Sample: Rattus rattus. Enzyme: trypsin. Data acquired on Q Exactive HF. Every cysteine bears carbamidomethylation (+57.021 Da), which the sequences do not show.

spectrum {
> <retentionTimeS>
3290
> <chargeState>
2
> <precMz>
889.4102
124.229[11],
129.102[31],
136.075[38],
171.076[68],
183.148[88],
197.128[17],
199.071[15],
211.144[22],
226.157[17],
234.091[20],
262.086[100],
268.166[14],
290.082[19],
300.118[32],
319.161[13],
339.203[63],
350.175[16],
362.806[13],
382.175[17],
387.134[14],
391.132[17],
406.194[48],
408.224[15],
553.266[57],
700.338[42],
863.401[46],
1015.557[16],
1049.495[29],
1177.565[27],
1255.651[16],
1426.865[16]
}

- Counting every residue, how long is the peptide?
  15 residues in total.

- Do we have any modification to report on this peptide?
  Nope.

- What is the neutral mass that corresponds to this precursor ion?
  Using (m/z − 1.00728) × 2, the mass is 1776.806 Da.

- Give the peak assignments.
  319.161: y3; 406.194: y4; 553.266: y5; 700.338: y6; 863.401: y7; 1049.495: y9; 1177.565: y10; 262.086: b2; 391.132: b3; 129.102: y1-H2O; 234.091: a2; 211.144: internal-PI; 290.082: internal-CE; 339.203: internal-PIQ; 350.175: internal-SVY; 387.134: internal-CEP; 136.075: imm. Y

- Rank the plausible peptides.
  TCEPIQSVYFFSGDK
Confidence: 99%
Competing matches: none in contention

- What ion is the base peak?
  The ion at m/z 262.086 is b2, corresponding to the first 2 residues (TC), charge 1+.

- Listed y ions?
  y3, y4, y5, y6, y7, y9 and y10.

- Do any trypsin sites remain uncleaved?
  Missed sites: 0.

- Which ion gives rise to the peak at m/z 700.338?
  m/z 700.338 corresponds to y6, i.e. the last 6 residues (FFSGDK), charge 1+.